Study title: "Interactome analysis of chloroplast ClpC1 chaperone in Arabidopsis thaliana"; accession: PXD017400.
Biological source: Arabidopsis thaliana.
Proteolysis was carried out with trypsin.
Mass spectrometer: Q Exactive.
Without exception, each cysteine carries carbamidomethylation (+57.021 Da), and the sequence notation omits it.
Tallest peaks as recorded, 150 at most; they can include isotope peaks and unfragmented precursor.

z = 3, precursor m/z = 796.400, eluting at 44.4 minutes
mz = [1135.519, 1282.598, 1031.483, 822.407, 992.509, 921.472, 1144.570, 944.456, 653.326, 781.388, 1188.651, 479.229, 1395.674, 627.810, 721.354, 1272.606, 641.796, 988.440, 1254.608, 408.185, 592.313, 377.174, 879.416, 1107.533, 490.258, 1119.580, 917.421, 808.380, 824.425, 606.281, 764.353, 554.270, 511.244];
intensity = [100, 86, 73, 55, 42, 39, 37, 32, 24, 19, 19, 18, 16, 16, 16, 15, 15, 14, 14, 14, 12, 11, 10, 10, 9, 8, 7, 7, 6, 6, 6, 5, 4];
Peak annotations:
408.19: y3
479.23: y4
592.31: y5
721.35: y6
822.41: y7
921.47: y8
992.51: y9
917.42: b9
988.44: b10
1135.52: b11
1282.60: b12
641.80: b12^2
1395.67: b13
Interpretation: AGSFGPREDAFFLAVTELACTK (confidence 99%)
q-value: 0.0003 | Neutral mass: 2386.178 Da | Residues the ladder does not order: A1-D9, C20-K22